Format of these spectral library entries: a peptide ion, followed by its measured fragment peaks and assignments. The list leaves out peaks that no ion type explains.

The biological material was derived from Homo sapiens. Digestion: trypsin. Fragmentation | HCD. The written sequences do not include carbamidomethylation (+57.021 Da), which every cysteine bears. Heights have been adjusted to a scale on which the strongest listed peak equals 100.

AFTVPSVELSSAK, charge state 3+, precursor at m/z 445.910
{120.081, 44} <imm F>
{129.102, 8} <y(1)-H2O>
{130.087, 4} <y(1)-NH3>
{147.113, 11} <y(1)>
{157.097, 4} <int. PS-CO>
{167.081, 5} <int. PS-H2O>
{185.092, 7} <int. PS>
{191.118, 76} <a(2)>
{197.128, 9} <int. VP>
{201.123, 19} <y(2)-NH3>
{218.150, 14} <y(2)>
{219.113, 34} <b(2)>
{229.119, 7} <int. VE>
{253.153, 10} <y(5)²⁺>
{266.150, 10} <int. VPS-H2O>
{284.161, 6} <int. VPS>
{302.150, 28} <b(3)-H2O>
{305.182, 24} <y(3)>
{308.669, 5} <y(6)-H2O²⁺>
{320.160, 25} <b(3)>
{367.205, 8} <y(7)²⁺>
{385.205, 4} <int. TVPS>
{391.232, 9} <a(4)>
{392.213, 69} <y(4)>
{401.218, 51} <b(4)-H2O>
{413.203, 16} <int. PSVE>
{419.229, 35} <b(4)>
{450.244, 11} <y(9)-H2O²⁺>
{459.251, 66} <y(9)²⁺>
{505.298, 70} <y(5)>
{516.279, 3} <b(5)>
{585.304, 24} <b(6)-H2O>
{603.313, 13} <b(6)>
{616.330, 25} <y(6)-H2O>
{634.341, 100} <y(6)>
{684.372, 11} <b(7)-H2O>
{733.410, 15} <y(7)>
{813.415, 7} <b(8)-H2O>
{820.443, 14} <y(8)>
{899.480, 7} <y(9)-H2O>
{917.493, 24} <y(9)>
Conf.: 99%

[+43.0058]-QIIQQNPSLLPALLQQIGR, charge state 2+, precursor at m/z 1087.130
{169.098, 5} <int. PA>
{171.113, 5} <int. IG>
{172.072, 40} <b(1)>
{175.120, 19} <y(1)>
{183.150, 7} <int. LP-CO>
{185.129, 6} <int. AL>
{199.181, 11} <int. II-CO>
{201.124, 7} <int. SL>
{211.145, 7} <int. LP>
{227.176, 10} <int. II>
{232.141, 13} <y(2)>
{242.150, 12} <int. IQ>
{257.125, 10} <int. QQ>
{285.157, 61} <b(2)>
{345.226, 6} <y(3)>
{355.234, 5} <int. IIQ>
{370.208, 8} <int. IQQ>
{371.166, 11} <int. QQN>
{398.242, 33} <b(3)>
{473.281, 7} <y(4)>
{484.253, 5} <int. IQQN>
{526.299, 6} <b(4)>
{601.347, 10} <y(5)>
{654.359, 9} <b(5)>
{714.429, 11} <y(6)>
{751.368, 8} <b(6)-NH3>
{768.408, 15} <b(6)>
{827.512, 6} <y(7)>
{995.602, 100} <y(9)>
{1108.693, 32} <y(10)>
{1308.812, 6} <y(12)>
{1405.857, 71} <y(13)>
{1519.910, 22} <y(14)>
{1647.953, 9} <y(15)>
Conf.: 99%